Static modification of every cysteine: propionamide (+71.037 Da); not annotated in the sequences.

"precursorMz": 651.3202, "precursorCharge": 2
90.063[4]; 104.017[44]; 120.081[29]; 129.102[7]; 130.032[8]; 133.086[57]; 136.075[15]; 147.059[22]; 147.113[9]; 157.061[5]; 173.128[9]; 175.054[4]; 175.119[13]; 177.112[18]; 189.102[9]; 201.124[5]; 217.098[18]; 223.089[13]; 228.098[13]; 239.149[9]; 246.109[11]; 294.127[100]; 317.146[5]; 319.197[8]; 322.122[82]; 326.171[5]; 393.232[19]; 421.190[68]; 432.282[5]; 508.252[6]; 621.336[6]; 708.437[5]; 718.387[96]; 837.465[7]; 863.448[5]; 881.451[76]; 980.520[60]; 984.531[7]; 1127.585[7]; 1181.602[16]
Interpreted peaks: 175.12 [y1] | 508.25 [y4] | 621.34 [y5] | 718.39 [y6] | 881.45 [y7] | 980.52 [y8] | 1127.59 [y9] | 322.12 [b2] | 421.19 [b3] | 863.45 [y7-H2O] | 147.06 [a1] | 294.13 [a2] | 326.17 [internal PLD] | 120.08 [Imm-F] | 136.08 [Imm-Y]
Best match: CFVYPLDFAR
Assignment confidence: 99%
Lower-ranked matches: none
Mods: only the fixed ones | Molecular formula: C62H88N14O15S | Calculated monoisotopic mass: 1300.6274 Da | Error: -1.2 ppm | Explained intensity: 65% | Termini: one end was not made by the enzyme | Residues whose order the peaks leave open: D7-A9

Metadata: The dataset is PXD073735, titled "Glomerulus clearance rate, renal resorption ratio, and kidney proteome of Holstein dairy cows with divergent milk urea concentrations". Sample: Bos taurus. Sample details: strain: German Holstein; material: kidney cortex and medulla; medium: total mixed ration, 15% crude protein. Digestion: trypsin. Analysis was carried out on Q Exactive HF.